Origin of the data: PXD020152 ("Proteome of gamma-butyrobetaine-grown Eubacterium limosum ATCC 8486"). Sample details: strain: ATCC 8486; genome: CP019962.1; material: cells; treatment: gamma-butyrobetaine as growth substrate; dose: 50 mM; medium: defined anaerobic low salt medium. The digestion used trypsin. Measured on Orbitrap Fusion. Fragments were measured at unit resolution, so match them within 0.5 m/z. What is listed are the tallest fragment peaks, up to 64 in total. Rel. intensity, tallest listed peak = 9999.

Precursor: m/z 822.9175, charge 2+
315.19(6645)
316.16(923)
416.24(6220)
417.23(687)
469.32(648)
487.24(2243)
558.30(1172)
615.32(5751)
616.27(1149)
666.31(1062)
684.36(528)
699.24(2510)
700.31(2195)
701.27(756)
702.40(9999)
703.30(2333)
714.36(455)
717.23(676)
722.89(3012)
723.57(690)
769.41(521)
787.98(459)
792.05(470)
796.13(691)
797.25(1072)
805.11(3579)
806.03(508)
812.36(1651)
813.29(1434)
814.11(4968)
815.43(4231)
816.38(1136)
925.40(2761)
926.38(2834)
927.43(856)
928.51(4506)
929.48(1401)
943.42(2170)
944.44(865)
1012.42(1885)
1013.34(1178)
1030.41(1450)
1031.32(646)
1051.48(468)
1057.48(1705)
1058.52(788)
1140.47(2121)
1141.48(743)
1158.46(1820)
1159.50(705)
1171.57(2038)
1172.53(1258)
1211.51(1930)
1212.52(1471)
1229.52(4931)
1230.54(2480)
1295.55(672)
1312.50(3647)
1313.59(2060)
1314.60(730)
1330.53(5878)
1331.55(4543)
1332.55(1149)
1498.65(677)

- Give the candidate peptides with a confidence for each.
  1. EALC(+57.02)NELLSGAATPAK (0.99)

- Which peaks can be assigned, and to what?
  315.19 = y3; 416.24 = y4; 487.24 = y5; 558.30 = y6; 615.32 = y7; 702.40 = y8; 815.43 = y9; 928.51 = y10; 1057.48 = y11; 1171.57 = y12; 666.31 = y13(2+); 722.89 = y14(2+); 717.23 = b6; 943.42 = b8; 1030.41 = b9; 1158.46 = b11; 1229.52 = b12; 1330.53 = b13; 1498.65 = b15; 469.32 = y5-H2O; 684.36 = y8-H2O; 699.24 = b6-H2O; 812.36 = b7-H2O; 925.40 = b8-H2O; 926.38 = b8-NH3; 1012.42 = b9-H2O; 1140.47 = b11-H2O; 1211.51 = b12-H2O; 1312.50 = b13-H2O; 814.11 = precursor-H2O(2+); 417.23 = y4 M+1; 616.27 = y7 M+1; 703.30 = y8 M+1; 816.38 = y9 M+1; 927.43 = b8-NH3 M+1; 929.48 = y10 M+1; 944.44 = b8 M+1; 1013.34 = b9-H2O M+1; 1031.32 = b9 M+1; 1058.52 = y11 M+1; 1159.50 = b11 M+1; 1172.53 = y12 M+1; 1230.54 = b12 M+1

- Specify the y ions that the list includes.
  y3, y4, y5, y6, y7, y8, y9, y10, y11, y12, y13 and y14.